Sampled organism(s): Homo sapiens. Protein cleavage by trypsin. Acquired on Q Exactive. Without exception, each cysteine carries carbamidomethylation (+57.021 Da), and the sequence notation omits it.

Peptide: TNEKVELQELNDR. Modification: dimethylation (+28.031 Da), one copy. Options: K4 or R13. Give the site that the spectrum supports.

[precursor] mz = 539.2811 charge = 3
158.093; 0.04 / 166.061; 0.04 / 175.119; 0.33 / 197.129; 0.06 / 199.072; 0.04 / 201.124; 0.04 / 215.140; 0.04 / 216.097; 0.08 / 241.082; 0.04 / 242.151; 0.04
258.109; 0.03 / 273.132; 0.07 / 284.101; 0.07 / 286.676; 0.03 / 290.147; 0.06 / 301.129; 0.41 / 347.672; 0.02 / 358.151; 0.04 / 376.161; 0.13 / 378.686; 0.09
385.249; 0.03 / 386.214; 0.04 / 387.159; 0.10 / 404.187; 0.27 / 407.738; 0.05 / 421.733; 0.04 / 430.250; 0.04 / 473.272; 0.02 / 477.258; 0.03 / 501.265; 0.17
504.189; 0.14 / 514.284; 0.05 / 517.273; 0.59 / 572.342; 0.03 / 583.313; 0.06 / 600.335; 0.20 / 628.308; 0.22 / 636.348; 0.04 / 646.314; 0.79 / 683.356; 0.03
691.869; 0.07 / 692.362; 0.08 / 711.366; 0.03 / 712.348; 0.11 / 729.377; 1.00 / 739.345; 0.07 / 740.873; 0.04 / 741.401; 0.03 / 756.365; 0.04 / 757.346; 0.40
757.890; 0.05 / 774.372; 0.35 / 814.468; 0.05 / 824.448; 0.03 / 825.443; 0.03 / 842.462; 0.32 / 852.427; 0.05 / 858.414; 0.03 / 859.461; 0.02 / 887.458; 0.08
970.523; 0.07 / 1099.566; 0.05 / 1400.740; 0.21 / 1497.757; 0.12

TNEK[Dimethyl]VELQELNDR, modified at K4. When tested against y4 at 517.273, y5 at 646.314 and b6 at 729.377, the placement at K4 holds and the placement at R13 does not.

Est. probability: 90%
Peaks accounted for: y1-17 at 158.093 | y1 at 175.119 | b2-17 at 199.072 | b2 at 216.097 | int(LQ) at 242.151 | int(QE) at 258.109 | y2 at 290.147 | y6-18^2 at 378.686 | y3-17 at 387.159 | y3 at 404.187 | b7^2 at 421.733 | a4 at 473.272 | b8-17^2 at 477.258 | b4 at 501.265 | int(EK[Dimethyl]VE) at 514.284 | y4 at 517.273 | a5 at 572.342 | b5-17 at 583.313 | b5 at 600.335 | y5-18 at 628.308 | y10^2 at 636.348 | y5 at 646.314 | y11-18^2 at 691.869 | y11-17^2 at 692.362 | b6-18 at 711.366 | b6-17 at 712.348 | b6 at 729.377 | y6-18 at 756.365 | y6-17 at 757.346 | y12^2 at 757.890 | y6 at 774.372 | a7 at 814.468 | b7-18 at 824.448 | b7-17 at 825.443 | b7 at 842.462 | y7 at 887.458 | b8 at 970.523 | b9 at 1099.566 | y11 at 1400.740 | y12-17 at 1497.757